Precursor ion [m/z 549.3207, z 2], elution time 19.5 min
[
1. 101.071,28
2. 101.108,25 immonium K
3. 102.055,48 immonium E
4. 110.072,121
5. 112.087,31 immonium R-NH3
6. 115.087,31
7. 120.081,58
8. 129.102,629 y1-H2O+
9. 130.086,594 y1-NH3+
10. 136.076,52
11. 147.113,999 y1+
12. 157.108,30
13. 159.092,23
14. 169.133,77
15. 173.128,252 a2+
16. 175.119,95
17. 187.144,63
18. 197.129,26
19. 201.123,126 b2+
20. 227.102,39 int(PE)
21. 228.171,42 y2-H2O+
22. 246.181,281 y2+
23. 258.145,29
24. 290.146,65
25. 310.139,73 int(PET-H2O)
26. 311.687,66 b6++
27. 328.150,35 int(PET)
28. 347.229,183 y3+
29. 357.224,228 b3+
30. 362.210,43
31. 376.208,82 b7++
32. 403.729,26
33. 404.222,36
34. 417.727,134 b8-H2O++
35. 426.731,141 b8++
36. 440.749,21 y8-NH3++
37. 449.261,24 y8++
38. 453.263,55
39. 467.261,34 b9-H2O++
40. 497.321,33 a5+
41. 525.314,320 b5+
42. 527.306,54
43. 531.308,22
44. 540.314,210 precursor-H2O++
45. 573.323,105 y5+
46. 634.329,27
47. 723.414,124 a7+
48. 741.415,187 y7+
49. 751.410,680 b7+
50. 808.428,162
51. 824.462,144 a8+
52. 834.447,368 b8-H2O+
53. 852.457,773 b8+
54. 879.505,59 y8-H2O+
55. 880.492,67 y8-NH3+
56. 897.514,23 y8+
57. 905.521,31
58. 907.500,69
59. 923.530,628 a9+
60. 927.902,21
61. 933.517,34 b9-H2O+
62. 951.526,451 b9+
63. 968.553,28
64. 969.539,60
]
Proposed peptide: SIRPAPETVK
Conf.: 99%
Chemical formula: C48H84N14O15
Calculated monoisotopic mass: 1096.6241 Da
Bond coverage: 7 of 9
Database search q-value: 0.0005
Protein's organism: Bos taurus
Observed mass: 1096.627 Da
Residues the ladder does not order: S1-I2, P4-A5

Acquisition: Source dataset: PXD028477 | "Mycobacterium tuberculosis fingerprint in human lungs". Species listed for the study: Homo sapiens and Mycobacterium tuberculosis H37Rv. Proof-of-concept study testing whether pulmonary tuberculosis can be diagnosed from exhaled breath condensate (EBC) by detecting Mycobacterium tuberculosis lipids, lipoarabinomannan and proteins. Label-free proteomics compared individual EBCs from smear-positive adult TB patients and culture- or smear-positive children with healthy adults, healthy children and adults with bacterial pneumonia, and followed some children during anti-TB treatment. Sample conditions: material: exhaled breath condensate; extract: total protein, trypsin digest. Cleavage enzyme: trypsin. Acquisition instrument: Q Exactive HF-X.